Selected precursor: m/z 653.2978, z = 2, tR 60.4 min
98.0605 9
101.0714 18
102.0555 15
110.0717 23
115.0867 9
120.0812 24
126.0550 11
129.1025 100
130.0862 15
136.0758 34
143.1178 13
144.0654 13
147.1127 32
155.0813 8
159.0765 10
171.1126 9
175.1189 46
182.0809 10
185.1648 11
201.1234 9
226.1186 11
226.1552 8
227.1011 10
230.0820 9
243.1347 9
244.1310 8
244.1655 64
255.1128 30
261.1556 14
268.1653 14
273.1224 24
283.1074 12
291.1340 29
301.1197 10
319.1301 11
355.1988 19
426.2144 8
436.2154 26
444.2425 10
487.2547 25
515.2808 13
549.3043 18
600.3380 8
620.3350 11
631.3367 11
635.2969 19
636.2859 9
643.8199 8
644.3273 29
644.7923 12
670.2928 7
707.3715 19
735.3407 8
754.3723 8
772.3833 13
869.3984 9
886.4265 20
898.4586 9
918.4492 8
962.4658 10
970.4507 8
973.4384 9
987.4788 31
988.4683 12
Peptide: [+42.0106]-EFTNQEAAEPK, probability 99%
Precursor error: -5.7 ppm; Matched intensity: 47%; Stretches of unproven order: E1-F2, A8-E9
Marked peaks:
98.0605 9 unknown
101.0714 18 immonium Q
102.0555 15 immonium E
110.0717 23 unknown
115.0867 9 unknown
120.0812 24 immonium F
126.0550 11 unknown
129.1025 100 y1-H2O
130.0862 15 y1-NH3
136.0758 34 unknown
143.1178 13 unknown
144.0654 13 a1
147.1127 32 y1
155.0813 8 unknown
159.0765 10 unknown
171.1126 9 unknown
175.1189 46 unknown
182.0809 10 unknown
185.1648 11 unknown
201.1234 9 unknown
226.1186 11 unknown
226.1552 8 y2-H2O
227.1011 10 unknown
230.0820 9 unknown
243.1347 9 unknown
244.1310 8 unknown
244.1655 64 y2
255.1128 30 unknown
261.1556 14 unknown
268.1653 14 unknown
273.1224 24 unknown
283.1074 12 unknown
291.1340 29 a2
301.1197 10 b2-H2O
319.1301 11 b2
355.1988 19 y3-H2O
426.2144 8 unknown
436.2154 26 unknown
444.2425 10 y4
487.2547 25 unknown
515.2808 13 y5
549.3043 18 unknown
600.3380 8 unknown
620.3350 11 unknown
631.3367 11 unknown
635.2969 19 unknown
636.2859 9 unknown
643.8199 8 unknown
644.3273 29 y6
644.7923 12 parent-NH3 2+
670.2928 7 unknown
707.3715 19 unknown
735.3407 8 unknown
754.3723 8 y7-H2O
772.3833 13 y7
869.3984 9 y8-NH3
886.4265 20 y8
898.4586 9 unknown
918.4492 8 unknown
962.4658 10 unknown
970.4507 8 y9-NH3
973.4384 9 unknown
987.4788 31 y9
988.4683 12 unknown

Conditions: The specimen is from Homo sapiens. The proteins had been digested by trypsin. Dissociation method: HCD.